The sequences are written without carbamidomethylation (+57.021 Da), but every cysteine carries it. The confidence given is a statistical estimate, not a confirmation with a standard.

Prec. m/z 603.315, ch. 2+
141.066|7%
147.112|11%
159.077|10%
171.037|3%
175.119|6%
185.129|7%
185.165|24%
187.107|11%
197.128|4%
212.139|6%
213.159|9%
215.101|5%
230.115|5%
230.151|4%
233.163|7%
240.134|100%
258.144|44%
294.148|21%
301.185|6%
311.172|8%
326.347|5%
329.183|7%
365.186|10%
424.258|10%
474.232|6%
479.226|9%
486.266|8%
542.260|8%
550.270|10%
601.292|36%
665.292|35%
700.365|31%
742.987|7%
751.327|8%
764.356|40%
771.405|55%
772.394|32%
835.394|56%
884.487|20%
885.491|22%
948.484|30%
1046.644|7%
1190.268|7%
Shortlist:
1) GTVIAVDANAM[Oxidation]K (confidence 99%)
Chemical formula: C50H88N14O18S | Intensity explained: 80% | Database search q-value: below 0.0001 | Stretches of unproven order: G1-T2
Peaks accounted for: 141.066 b2-H2O, 147.112 y1, 159.077 b2, 185.129 internal IA, 185.165 internal VI-CO, 187.107 internal VD-CO, 213.159 internal VI, 215.101 internal VD, 230.151 a3, 240.134 b3-H2O, 258.144 b3, 294.148 y2, 301.185 y3-CH4SO, 365.186 y3, 424.258 b5-H2O, 479.226 y4, 486.266 y5-CH4SO, 550.270 y5, 601.292 y6-CH4SO, 665.292 y6, 700.365 y7-CH4SO, 764.356 y7, 771.405 y8-CH4SO, 835.394 y8, 884.487 y9-CH4SO, 948.484 y9

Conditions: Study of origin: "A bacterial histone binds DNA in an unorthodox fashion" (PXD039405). Peptides were generated by digestion with trypsin. The method of fragmentation was HCD.